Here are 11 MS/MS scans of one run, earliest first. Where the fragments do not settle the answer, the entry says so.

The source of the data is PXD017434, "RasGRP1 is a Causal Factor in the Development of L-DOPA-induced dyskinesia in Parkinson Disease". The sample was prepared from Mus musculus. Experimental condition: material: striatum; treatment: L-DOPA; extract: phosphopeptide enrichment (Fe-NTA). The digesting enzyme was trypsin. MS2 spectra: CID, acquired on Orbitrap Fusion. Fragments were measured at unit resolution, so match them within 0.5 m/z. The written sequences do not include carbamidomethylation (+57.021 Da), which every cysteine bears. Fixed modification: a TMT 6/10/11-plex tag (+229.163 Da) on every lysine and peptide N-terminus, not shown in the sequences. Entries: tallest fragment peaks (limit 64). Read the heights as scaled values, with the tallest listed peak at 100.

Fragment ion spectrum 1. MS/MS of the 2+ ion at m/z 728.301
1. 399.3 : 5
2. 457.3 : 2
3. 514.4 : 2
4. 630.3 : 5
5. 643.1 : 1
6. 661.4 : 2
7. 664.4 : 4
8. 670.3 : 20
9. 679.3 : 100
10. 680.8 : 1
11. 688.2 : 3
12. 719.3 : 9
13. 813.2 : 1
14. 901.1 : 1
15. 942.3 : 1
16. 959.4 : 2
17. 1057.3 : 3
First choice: ASS(+79.97)EEEDHSR
How sure: 0.55
Other contenders: AS(+79.97)SEEEDHSR, probability 0.35
The site of the modification is ambiguous.
Explained peaks for the leading candidate:
ion	m/z
precursor-H3PO4++	679.3
precursor-H2O++	719.3
y3	399.3
b3-H3PO4	457.3
b7-H3PO4	959.4
b5	813.2
b6	942.3

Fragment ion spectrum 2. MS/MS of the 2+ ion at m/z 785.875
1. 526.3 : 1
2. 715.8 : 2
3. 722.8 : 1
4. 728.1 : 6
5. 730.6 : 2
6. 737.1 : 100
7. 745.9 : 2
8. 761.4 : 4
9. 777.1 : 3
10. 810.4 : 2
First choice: RAS(+79.97)GEPSVESSR
How sure: 0.50
Explained peaks:
ion	m/z
precursor-H3PO4++	737.1
y7	761.4
precursor-H2O++	777.1
b3-H3PO4	526.3

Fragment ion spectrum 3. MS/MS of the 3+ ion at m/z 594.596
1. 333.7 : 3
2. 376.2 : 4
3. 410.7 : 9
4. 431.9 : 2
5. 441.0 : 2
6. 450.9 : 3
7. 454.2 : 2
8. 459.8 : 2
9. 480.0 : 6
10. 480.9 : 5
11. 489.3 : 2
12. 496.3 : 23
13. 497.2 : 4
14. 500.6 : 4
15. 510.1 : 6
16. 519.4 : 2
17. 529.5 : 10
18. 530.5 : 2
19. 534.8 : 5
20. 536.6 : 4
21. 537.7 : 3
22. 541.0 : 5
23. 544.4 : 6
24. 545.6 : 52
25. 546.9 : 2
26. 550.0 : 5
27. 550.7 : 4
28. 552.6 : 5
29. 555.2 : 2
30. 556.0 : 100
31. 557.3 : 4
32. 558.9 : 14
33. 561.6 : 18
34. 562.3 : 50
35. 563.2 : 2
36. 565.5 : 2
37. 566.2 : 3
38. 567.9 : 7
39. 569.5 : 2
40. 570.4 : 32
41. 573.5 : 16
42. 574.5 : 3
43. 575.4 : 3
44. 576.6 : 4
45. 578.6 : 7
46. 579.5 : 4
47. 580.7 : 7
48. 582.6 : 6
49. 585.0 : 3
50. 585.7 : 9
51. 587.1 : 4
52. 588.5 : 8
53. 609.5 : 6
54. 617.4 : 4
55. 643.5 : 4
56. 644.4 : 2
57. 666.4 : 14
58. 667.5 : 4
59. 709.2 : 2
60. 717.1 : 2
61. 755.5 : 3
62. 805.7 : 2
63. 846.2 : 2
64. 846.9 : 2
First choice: EHLGPGSS(+79.97)QEM(+15.99)ER
How sure: 0.75
Other contenders: EHLGPGS(+79.97)SQEM(+15.99)ER, probability 0.20
The site of the modification is ambiguous.
Explained peaks for the leading candidate:
ion	m/z
precursor-H3PO4+++	562.3
b2	496.3
y9++	558.9
b4 or b10++	666.4
b6++	410.7
b3	609.5
b10-H3PO4++	617.4
b2 isotope	497.2
b12-H3PO4++	755.5

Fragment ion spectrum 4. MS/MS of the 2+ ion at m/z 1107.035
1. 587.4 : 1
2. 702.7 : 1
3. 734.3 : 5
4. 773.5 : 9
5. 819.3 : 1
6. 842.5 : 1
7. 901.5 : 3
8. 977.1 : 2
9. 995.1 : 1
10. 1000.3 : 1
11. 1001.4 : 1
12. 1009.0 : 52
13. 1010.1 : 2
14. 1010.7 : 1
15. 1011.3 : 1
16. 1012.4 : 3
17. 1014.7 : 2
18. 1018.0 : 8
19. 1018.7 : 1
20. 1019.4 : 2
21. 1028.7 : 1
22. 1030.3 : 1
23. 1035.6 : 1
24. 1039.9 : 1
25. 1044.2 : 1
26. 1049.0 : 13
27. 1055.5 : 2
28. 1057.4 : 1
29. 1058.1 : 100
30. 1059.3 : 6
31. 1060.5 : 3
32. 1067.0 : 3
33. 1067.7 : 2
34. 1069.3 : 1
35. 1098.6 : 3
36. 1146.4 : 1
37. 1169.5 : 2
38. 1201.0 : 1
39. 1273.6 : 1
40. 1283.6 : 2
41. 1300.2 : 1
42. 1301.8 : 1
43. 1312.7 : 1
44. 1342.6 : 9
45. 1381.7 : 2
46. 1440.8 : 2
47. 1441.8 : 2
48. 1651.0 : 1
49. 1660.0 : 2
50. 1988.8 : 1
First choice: KADS(+79.97)RSES(+79.97)PTCK
How sure: 0.95
PTMs: phosphorylation on S4 and phosphorylation on S8; Monoisotopic mass: 2212.0569 Da; Bonds covered: 3 of 11
Explained peaks:
ion	m/z
precursor-H3PO4++	1058.1
b3	773.5
y9-H3PO4	1342.6
y4	734.3
y5	901.5
y6-H2O	1012.4
y9	1440.8
b8-H3PO4	1381.7
y9 isotope	1441.8
b4-H3PO4	842.5

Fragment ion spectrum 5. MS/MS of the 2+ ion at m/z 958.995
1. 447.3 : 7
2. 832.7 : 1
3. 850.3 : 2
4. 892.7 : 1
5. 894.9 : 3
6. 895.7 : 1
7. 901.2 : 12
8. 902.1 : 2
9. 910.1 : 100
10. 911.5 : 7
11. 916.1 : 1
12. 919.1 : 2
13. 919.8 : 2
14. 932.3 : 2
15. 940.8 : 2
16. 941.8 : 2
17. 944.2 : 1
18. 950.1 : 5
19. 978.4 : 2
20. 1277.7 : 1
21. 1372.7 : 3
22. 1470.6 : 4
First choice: RSS(+79.97)LNSINSSDAK
How sure: 0.40
Other contenders: RS(+79.97)SLNSINSSDAK, probability 0.35; RSSLNS(+79.97)INSSDAK, probability 0.05
The site of the modification is ambiguous.
Explained peaks for the leading candidate:
ion	m/z
precursor-H3PO4++	910.1
y2	447.3
precursor-H2O++	950.1
b11	1470.6
b11-H3PO4	1372.7

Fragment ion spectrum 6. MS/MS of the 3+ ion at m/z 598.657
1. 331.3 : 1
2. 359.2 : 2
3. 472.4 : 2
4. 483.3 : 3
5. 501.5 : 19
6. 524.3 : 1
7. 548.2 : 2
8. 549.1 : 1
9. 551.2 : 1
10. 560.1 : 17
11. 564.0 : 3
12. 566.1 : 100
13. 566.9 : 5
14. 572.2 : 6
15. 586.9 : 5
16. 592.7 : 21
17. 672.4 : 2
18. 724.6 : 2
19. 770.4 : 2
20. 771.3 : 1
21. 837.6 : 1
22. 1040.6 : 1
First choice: EIEAPKS(+79.97)PGTAR
How sure: 0.95
Other contenders: EIEAPKSPGT(+79.97)AR, probability 0.05
The site of the modification is ambiguous.
PTMs: phosphorylation on S7; Monoisotopic mass: 1792.9490 Da; Bonds covered: 3 of 11
Explained peaks for the leading candidate:
ion	m/z
precursor-H3PO4+++	566.1
precursor-H2O+++	592.7
y5	501.5
y5-H2O	483.3
b6++	564.0
b4	672.4

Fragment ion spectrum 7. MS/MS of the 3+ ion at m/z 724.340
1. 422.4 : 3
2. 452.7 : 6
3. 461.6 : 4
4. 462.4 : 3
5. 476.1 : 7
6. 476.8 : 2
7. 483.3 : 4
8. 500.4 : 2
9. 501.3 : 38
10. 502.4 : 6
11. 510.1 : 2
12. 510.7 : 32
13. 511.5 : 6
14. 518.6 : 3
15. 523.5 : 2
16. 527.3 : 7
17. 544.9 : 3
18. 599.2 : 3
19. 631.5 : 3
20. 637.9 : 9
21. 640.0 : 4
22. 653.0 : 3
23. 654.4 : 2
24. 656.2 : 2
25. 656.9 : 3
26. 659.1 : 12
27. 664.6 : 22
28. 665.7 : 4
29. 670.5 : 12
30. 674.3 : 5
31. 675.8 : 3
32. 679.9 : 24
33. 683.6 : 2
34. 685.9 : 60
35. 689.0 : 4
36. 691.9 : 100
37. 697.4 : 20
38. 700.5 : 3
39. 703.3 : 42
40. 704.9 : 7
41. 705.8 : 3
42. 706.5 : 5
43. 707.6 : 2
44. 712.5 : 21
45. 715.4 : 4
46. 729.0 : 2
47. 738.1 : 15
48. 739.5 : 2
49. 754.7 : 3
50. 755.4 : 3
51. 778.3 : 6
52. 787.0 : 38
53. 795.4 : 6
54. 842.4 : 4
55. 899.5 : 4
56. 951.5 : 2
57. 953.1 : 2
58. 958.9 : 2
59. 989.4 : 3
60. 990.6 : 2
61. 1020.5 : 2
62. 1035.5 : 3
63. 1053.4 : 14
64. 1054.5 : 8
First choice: TST(+79.97)PVRS(+79.97)PGGSTMM(+15.99)K
How sure: 0.45
Other contenders: TS(+79.97)TPVRS(+79.97)PGGSTMM(+15.99)K, probability 0.25; T(+79.97)STPVRS(+79.97)PGGSTMM(+15.99)K, probability 0.15; TS(+79.97)TPVRS(+79.97)PGGSTM(+15.99)MK, probability 0.10
The site of the modification is ambiguous.
Explained peaks for the leading candidate:
ion	m/z
precursor-H3PO4+++	691.9
b3-H3PO4	501.3
y12++	787.0
b7-H3PO4++	510.7
y10-H2O++	679.9
b5-H3PO4	697.4
y12-H3PO4++ or y11++	738.1
y8	1053.4
y8 isotope	1054.5
y8++	527.3
b5	795.4
b3-H3PO4 isotope	502.4
y6	899.5
y5	842.4
y4	755.4
y3	654.4
b6	951.5
b7-H3PO4	1020.5

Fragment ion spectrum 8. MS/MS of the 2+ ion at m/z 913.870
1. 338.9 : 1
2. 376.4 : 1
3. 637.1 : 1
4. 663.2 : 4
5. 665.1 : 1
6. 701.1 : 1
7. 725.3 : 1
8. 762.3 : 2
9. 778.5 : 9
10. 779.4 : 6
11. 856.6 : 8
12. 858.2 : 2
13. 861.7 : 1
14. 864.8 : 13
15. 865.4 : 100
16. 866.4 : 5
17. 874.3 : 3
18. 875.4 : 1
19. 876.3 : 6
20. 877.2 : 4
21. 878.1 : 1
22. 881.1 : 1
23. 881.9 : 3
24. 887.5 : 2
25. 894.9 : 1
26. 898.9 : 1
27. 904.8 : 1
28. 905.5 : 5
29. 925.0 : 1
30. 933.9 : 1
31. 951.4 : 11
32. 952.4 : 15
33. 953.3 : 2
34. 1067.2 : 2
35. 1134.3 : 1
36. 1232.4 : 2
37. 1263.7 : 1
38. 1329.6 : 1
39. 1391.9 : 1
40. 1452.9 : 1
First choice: GSYGS(+79.97)DPEEEEYR
How sure: 0.60
Other contenders: GS(+79.97)YGSDPEEEEYR, probability 0.30
The site of the modification is ambiguous.
Explained peaks for the leading candidate:
ion	m/z
precursor-H3PO4++	864.8
y7	951.4
b6-H3PO4	778.5
b6-H3PO4 isotope	779.4
b6	876.3
b5-H3PO4	663.2
b7-H3PO4	875.4

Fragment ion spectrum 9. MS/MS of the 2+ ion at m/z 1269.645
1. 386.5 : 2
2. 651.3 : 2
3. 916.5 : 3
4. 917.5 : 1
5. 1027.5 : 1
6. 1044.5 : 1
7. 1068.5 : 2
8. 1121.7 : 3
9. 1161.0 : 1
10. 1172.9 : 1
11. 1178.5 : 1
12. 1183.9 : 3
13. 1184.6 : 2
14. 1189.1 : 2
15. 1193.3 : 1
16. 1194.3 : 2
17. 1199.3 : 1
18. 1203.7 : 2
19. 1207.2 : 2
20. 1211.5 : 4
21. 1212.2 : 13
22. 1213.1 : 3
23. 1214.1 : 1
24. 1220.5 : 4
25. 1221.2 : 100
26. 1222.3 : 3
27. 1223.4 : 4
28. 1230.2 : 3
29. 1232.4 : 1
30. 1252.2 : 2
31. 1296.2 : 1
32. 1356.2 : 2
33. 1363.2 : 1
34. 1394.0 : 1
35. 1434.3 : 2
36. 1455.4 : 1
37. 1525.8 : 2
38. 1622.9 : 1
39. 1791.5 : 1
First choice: RPS(+79.97)VTQGTGLSTQPECGPK
How sure: 0.55
Other contenders: RPSVT(+79.97)QGTGLSTQPECGPK, probability 0.20; RPSVTQGT(+79.97)GLSTQPECGPK, probability 0.10
The site of the modification is ambiguous.
Explained peaks for the leading candidate:
ion	m/z
y6	916.5
b4-H3PO4	651.3
y6 isotope	917.5
b13	1622.9

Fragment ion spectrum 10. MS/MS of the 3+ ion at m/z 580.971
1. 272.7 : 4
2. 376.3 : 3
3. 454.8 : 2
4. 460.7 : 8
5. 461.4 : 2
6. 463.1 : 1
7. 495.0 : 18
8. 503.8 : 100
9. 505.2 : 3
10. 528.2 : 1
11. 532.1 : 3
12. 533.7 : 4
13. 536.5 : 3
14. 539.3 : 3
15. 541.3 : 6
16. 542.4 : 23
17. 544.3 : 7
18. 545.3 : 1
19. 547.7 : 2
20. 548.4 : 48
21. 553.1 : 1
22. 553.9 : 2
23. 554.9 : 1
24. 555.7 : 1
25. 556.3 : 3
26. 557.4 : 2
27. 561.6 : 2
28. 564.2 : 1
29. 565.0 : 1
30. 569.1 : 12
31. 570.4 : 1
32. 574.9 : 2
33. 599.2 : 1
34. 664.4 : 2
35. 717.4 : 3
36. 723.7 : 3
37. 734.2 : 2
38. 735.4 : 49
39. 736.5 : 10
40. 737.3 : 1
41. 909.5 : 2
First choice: DFATAPPTS(+79.97)PAK
How sure: 0.80
Other contenders: DFATAPPT(+79.97)SPAK, probability 0.20
The site of the modification is ambiguous.
Explained peaks for the leading candidate:
ion	m/z
y7++	503.8
b5	735.4
precursor-H3PO4+++	548.4
y7-H2O++	495.0
b5 isotope	736.5
y3	544.3
y3++	272.7
b5-H2O	717.4
y1	376.3
y8++	539.3
y7-H3PO4++	454.8
y3 isotope	545.3

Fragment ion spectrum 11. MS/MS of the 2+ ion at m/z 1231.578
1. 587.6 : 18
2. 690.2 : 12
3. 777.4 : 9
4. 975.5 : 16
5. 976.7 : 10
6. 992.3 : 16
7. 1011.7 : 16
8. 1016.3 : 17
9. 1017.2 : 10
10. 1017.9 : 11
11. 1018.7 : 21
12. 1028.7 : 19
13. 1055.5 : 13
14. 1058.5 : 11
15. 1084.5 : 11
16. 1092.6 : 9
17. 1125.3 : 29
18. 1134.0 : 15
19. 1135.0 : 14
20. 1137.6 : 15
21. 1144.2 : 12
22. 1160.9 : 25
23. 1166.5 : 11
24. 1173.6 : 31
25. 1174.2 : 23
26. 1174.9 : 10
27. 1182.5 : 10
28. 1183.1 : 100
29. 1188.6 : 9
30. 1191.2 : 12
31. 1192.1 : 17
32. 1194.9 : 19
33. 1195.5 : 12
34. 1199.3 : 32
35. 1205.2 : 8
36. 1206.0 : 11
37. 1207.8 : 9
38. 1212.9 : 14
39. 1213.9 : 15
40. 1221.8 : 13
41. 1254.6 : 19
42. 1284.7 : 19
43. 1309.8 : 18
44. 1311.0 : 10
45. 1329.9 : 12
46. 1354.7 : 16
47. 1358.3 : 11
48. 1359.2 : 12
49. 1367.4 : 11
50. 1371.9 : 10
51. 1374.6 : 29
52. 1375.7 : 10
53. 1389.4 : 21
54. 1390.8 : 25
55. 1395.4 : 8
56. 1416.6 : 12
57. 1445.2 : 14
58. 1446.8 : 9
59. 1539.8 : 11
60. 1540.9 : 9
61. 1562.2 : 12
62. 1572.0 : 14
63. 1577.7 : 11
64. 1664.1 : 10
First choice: KPASVSPTT(+79.97)PTS(+79.97)PTEGEAS
How sure: 0.15
Other contenders: KPASVS(+79.97)PTTPTS(+79.97)PTEGEAS, probability 0.15; KPASVS(+79.97)PTT(+79.97)PTSPTEGEAS, probability 0.10; KPAS(+79.97)VS(+79.97)PTTPTSPTEGEAS, probability 0.10
The site of the modification is ambiguous.
Explained peaks for the leading candidate:
ion	m/z
b9-NH3	1390.8
b6	1028.7
b9-H3PO4	1309.8
b1	587.6
b6-NH3	1011.7
y10	1055.5
y7	690.2
b9-H3PO4 isotope	1311.0